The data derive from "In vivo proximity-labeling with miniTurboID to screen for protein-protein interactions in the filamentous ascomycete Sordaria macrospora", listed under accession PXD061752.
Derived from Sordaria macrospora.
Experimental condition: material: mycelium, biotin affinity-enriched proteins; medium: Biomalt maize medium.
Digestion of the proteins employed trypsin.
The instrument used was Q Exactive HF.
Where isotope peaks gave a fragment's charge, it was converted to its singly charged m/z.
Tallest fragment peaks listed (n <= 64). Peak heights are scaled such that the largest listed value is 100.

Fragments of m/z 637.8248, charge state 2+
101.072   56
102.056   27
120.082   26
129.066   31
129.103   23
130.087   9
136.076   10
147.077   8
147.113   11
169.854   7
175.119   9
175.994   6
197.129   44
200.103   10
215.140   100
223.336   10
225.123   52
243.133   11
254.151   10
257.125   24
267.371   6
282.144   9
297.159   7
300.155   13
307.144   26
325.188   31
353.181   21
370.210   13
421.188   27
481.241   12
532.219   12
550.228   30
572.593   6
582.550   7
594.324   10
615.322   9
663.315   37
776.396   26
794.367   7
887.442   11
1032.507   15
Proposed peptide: ELGAQLIENC[Carbamidomethyl]K
Conf.: very high
Also possible: none found
Elemental formula: C53H91N15O19S; Calculated monoisotopic mass: 1273.6336 Da; Precursor error: +1.1 ppm; Residues whose order the peaks leave open: E1-L2, A4-Q5
Fragment assignments: 147.113 -> y1 +K, 307.144 -> y2 +C[Carbamidomethyl], 421.188 -> y3 +N, 550.228 -> y4 +E, 663.315 -> y5 +I, 776.396 -> y6 +L, 1032.507 -> y9 +GAQ, 243.133 -> b2 +EL, 300.155 -> b3 +G, 129.103 -> y1-H2O, 130.087 -> y1-NH3, 532.219 -> y4-H2O, 887.442 -> y7-NH3, 225.123 -> b2-H2O, 282.144 -> b3-H2O, 353.181 -> b4-H2O, 481.241 -> b5-H2O, 594.324 -> b6-H2O, 102.056 -> a1, 215.140 -> a2, 129.066 -> internal GA, 200.103 -> internal AQ, 257.125 -> internal GAQ, 370.210 -> internal LGAQ, 101.072 -> imm. Q